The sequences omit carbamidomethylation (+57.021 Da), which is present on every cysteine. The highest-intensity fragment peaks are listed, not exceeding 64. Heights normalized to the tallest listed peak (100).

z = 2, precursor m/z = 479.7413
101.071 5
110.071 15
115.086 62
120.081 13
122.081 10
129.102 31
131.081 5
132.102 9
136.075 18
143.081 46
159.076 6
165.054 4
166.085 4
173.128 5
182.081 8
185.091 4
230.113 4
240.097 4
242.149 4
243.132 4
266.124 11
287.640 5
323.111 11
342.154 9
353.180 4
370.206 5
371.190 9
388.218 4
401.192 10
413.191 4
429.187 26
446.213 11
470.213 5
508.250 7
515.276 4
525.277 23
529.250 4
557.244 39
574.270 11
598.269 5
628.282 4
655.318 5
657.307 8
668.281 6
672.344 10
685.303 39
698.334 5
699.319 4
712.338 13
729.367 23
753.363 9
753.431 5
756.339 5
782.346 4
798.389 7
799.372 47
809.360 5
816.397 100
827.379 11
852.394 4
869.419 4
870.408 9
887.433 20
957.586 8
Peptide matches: {"AASGFHQQL": "confident, 99%"}
Formula: C42H63N13O13 | Precursor error: +1.3 ppm | Cleavages seen: 8 of 8 | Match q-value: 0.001 | Protein: Histone acetyltransferase KAT6A (KAT6A, Q92794) | Protein positions: 139-147
Peaks accounted for:
mz,ion
101.071,imm(Q)
110.071,imm(H)
115.086,a2
120.081,imm(F)
131.081,internal AS-CO
132.102,y1
143.081,b2
159.076,internal AS
230.113,b3
242.149,y2-H2O
243.132,y2-NH3
266.124,internal HQ
342.154,internal GFH
370.206,y3-H2O
371.190,y3-NH3
388.218,y3
413.191,internal FHQ
429.187,internal SGFH
470.213,internal GFHQ
508.250,y4-NH3
525.277,y4
655.318,y5-NH3
672.344,y5
699.319,b7
712.338,y6-NH3
729.367,y6
798.389,y7-H2O
799.372,y7-NH3
809.360,b8-H2O
816.397,y7
827.379,b8
869.419,y8-H2O
870.408,y8-NH3
887.433,y8

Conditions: Conditions of this sample: organism: Homo sapiens infected with Mycobacterium bovis BCG; strain: THP-1; material: macrophage-like cells (PMA-differentiated); treatment: infection with BCG-GFP; extract: HLA class I-bound peptides (W6/32 immunoprecipitation); fraction: pooled even HPLC fractions. Measurement was carried out with no protease digestion. Measured on Orbitrap Fusion Lumos.